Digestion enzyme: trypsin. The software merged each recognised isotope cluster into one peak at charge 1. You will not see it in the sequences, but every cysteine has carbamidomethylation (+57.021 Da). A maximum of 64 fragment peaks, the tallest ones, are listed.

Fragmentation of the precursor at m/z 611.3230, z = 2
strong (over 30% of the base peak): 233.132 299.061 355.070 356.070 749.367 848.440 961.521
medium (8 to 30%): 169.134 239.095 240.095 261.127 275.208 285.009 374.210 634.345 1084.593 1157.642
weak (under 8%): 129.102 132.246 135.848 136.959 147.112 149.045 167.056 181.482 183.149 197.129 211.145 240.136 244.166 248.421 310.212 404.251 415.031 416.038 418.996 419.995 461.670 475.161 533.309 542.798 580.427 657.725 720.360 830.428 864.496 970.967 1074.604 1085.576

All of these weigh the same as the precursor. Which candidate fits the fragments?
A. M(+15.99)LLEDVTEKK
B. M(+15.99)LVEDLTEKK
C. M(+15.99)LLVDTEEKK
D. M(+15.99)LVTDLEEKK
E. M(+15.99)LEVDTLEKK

C

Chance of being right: 99%
What each peak is: y8 at 961.521; y7 at 848.440; a2 at 233.132; y6 at 749.367; b3 at 374.210; b2 at 261.127; y5 at 634.345; y2 at 275.208; y1-H2O at 129.102; y9 at 1074.604; y1 at 147.112; b3-CH4SO at 310.212; b2-CH4SO at 197.129; y3 at 404.251; y7-H2O at 830.428